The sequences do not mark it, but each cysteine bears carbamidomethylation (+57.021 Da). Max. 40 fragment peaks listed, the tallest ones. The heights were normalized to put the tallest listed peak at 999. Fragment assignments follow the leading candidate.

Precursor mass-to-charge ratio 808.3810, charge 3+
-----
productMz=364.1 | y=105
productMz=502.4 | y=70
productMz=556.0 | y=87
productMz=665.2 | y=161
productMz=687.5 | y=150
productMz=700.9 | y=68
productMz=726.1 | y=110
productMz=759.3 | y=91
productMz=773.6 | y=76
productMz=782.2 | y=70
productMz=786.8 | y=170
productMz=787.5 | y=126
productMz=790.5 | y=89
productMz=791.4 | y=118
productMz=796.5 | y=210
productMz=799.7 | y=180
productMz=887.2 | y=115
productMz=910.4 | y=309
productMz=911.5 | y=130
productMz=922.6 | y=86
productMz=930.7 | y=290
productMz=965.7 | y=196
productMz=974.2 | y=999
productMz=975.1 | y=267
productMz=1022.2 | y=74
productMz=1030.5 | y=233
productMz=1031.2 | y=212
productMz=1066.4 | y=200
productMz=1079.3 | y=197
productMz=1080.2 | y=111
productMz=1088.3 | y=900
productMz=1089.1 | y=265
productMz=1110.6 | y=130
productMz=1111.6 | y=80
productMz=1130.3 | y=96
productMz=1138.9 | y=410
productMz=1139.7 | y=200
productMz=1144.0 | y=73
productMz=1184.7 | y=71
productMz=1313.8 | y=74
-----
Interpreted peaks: y4 = 502.4 | y5 +Y = 665.2 | y7 +NM = 910.4 | y9 +SL = 1110.6 | y9^2 = 556.0 | y14^2 = 887.2 | y15^2 +S = 930.7 | y16^2 +S = 974.2 | y18^2 +DI = 1088.3 | y18^3 = 726.1 | b3 +FTD = 364.1 | b10 = 1184.7 | b11 +E = 1313.8 | b12^2 +S = 700.9 | b19-H2O^2 or y19-NH3^2 = 1130.3 | y19^2 or b19^2 = 1138.9 | y7+i = 911.5 | y9+i = 1111.6
Top hit: FTDISSYRDVESLNMYHAFK
Estimated probability: 99%
Mods: none
Theoretical neutral mass: 2422.1263 Da
Error: -2.1 ppm
Intensity explained: 55%
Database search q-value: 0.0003
Taxon: Bacillus subtilis
Observed mass: 2422.121 Da

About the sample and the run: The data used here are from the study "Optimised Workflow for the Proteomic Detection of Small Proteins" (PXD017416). Organism of origin: Bacillus subtilis subsp. subtilis str. 168. The sample: strain: 168 trp+; material: cells; extract: Lys-C digest; method: LTQ Orbitrap Elite, CID. Fragmentation by CID. Fragment m/z values are accurate only to about 0.5.